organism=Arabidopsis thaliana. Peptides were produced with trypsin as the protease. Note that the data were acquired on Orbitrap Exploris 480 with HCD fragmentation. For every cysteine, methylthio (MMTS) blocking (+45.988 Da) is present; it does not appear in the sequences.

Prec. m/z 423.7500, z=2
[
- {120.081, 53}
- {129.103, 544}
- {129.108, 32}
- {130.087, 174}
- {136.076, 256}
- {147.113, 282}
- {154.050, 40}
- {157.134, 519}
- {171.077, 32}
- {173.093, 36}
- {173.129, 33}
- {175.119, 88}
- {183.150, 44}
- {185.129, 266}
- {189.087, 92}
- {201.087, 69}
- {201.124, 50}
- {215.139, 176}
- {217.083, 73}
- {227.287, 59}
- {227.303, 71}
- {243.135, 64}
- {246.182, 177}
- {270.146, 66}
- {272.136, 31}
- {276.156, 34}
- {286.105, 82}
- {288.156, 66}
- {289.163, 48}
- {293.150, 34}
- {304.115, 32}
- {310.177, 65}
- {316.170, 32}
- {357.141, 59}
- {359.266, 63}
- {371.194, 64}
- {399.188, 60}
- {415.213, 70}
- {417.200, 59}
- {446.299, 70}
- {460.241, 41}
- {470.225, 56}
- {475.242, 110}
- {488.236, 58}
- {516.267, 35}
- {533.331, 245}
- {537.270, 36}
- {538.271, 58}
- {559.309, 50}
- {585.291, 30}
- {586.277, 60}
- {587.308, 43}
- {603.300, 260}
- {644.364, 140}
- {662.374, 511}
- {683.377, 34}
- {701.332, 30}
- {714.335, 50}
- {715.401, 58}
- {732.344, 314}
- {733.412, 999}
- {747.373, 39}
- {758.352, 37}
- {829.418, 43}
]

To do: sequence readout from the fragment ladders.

Neutral precursor mass: 845.485 Da, from m/z 423.7500 at charge 2+.

Stepping through the y ions from the C-terminus, beginning from water plus a proton (19.018):
y1 147.113: +128.095 = K
y2 246.182: +99.069 = V
y3 359.266: +113.084 = L/I
y4 446.299: +87.033 = S
y5 533.331: +87.032 = S
y6 662.374: +129.043 = E
y7 733.412: +71.038 = A
How far from the last y ion to MH+? 113.08 = L/I

b series, read from the N-terminus, beginning at a proton (1.007):
b2 185.129: +184.122 = a gap, perhaps A + L/I
b? 488.236: +303.107 = a gap (residues unknown)
Delta (MH+ - H2O - last b): 340.25 = a gap (residues unknown)

The peptide matched here is IAESSLVK; its mass is calculated as 845.486 Da. These steps cannot tell L from I.

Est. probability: 0.99
Annotation:
129.103  y1-H2O+
130.087  y1-NH3+
147.113  y1+
157.134  a2+
173.093  internal-AE-CO
173.129  internal-SL-CO
185.129  b2+
189.087  internal-ES-CO
201.087  internal-AE
201.124  internal-SL
215.139  y4-NH3++
217.083  internal-ES
246.182  y2+
270.146  internal-SSL-H2O
286.105  internal-ESS-H2O
288.156  internal-SSL
304.115  internal-ESS
359.266  y3+
417.200  internal-ESSL
446.299  y4+
460.241  a5+
470.225  b5-H2O+
488.236  b5+
533.331  y5+
644.364  y6-H2O+
662.374  y6+
715.401  y7-H2O+
733.412  y7+